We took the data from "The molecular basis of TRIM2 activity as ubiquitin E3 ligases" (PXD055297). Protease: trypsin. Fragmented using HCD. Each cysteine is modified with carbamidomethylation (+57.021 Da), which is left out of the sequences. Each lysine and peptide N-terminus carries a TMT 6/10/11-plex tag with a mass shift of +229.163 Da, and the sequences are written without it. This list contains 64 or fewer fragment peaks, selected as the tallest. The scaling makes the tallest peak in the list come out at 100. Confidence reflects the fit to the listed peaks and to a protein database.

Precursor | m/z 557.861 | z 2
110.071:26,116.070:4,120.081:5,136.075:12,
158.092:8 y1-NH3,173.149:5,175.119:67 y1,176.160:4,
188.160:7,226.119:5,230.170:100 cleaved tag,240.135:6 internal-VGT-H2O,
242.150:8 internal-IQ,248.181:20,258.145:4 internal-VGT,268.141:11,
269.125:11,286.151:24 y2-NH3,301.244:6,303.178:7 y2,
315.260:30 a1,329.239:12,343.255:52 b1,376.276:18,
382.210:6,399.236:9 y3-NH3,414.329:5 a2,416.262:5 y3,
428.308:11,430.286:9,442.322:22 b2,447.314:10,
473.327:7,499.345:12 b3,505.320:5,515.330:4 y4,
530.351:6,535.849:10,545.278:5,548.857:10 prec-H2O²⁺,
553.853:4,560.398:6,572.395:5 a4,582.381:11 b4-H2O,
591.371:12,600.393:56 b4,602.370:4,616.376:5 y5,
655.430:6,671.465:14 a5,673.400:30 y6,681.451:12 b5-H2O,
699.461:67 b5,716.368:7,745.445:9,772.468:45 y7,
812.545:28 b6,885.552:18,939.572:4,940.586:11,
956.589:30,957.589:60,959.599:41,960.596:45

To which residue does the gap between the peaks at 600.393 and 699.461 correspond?
The observed gap, 99.068, agrees with the residue mass of valine (V), 99.068.

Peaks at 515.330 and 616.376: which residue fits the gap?
Measured gap 101.046 versus residue mass 101.048: a match to threonine (T).

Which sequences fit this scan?
LVGTVIQR (confident, 99%)

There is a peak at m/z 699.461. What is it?
m/z 699.461: b5, the first 5 residues (LVGTV), charge 1+.

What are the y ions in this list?
y1, y2, y3, y4, y5, y6 and y7.

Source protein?
Nucleoside diphosphate kinase, mitochondrial (Nme4, Q9WV84, Mus musculus), residues 52 to 59.